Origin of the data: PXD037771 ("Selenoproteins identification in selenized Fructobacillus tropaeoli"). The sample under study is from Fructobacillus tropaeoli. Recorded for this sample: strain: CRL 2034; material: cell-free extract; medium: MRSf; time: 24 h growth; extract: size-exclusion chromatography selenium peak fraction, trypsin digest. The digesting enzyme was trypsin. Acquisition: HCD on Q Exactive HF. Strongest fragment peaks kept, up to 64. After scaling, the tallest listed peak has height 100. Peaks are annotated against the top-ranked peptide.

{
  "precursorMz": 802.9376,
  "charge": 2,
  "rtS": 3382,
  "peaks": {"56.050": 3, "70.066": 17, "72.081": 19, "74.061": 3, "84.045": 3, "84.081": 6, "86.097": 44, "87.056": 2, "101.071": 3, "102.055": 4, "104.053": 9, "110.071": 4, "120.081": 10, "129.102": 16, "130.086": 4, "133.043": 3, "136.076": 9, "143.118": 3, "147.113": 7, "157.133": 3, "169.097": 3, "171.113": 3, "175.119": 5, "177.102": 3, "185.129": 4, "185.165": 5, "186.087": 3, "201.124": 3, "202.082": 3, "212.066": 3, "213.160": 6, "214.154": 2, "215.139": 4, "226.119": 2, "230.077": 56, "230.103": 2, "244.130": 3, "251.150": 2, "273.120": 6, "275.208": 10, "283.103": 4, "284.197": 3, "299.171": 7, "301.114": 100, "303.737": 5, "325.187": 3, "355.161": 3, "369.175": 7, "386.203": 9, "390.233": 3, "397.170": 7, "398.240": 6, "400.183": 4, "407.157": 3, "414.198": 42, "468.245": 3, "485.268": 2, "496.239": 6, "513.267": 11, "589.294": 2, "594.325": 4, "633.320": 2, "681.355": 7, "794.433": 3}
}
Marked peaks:
| m/z | ion |
|---|---|
| 72.081 | V immonium |
| 84.081 | K-NH3 immonium |
| 86.097 | L/I immonium |
| 87.056 | N immonium |
| 120.081 | F immonium |
| 129.102 | y1-H2O |
| 130.086 | y1-NH3 |
| 147.113 | y1 |
| 157.133 | internal-AL-CO |
| 185.129 | internal-AL |
| 185.165 | internal-LV-CO |
| 186.087 | internal-NA |
| 201.124 | internal-IS |
| 202.082 | a2 |
| 212.066 | b2-H2O |
| 213.160 | internal-LV |
| 230.077 | b2 |
| 244.130 | internal-DK |
| 273.120 | a3 |
| 275.208 | y2 |
| 283.103 | b3-H2O |
| 284.197 | internal-ALV |
| 299.171 | internal-NAL |
| 301.114 | b3 |
| 386.203 | a4 |
| 390.233 | y3 |
| 397.170 | b4-NH3 |
| 398.240 | internal-NALV |
| 407.157 | internal-SGFD |
| 414.198 | b4 |
| 485.268 | a5 |
| 496.239 | b5-NH3 |
| 513.267 | b5 |
| 594.325 | y5 |
| 681.355 | y6 |
| 794.433 | y7 |
Interpretation: DNALVLNAISGFDKK
ID confidence: almost certain, 99%
PTMs: none; Molecular formula: C71H117N19O23; Monoisotopic mass: 1603.8570 Da; Precursor mass error: +2.3 ppm; Explained intensity: 79%; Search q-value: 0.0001; Source protein: Glutamyl-tRNA(Gln) amidotransferase subunit A (gatA, A0ABM9MRG3); Residues: 221-235; Measured neutral mass: 1603.861 Da; Stretches of unproven order: D1-N2, L6-A8, G11-F12